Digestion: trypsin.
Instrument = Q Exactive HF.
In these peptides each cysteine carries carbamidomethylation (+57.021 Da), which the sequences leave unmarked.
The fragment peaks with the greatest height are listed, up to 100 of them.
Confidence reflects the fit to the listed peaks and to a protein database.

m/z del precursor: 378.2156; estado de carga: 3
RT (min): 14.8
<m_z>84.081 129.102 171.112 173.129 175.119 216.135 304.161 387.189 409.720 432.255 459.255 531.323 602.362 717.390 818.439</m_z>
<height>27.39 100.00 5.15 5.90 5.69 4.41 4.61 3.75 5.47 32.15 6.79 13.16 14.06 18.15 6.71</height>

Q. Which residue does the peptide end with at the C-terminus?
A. R, arginine.

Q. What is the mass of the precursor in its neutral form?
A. It comes to 1131.625 Da, via (m/z − 1.00728) × 3.

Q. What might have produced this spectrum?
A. SKVTDAVKER (secure)

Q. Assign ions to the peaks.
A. 84.081 imm(K-NH3), 171.112 internal AV, 175.119 y1+, 216.135 b2+, 304.161 y2+, 387.189 internal VTDA, 409.720 y7++, 432.255 y3+, 459.255 y8++, 531.323 y4+, 602.362 y5+, 717.390 y6+, 818.439 y7+

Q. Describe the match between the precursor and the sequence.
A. Theoretical m/z = 378.2155, thus error = +0.2 ppm.

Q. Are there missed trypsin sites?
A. 2, after K2 and K8.

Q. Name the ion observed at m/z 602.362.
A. At m/z 602.362: y5+, corresponding to the last 5 residues (AVKER), charge 1+.

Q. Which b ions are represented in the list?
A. b2.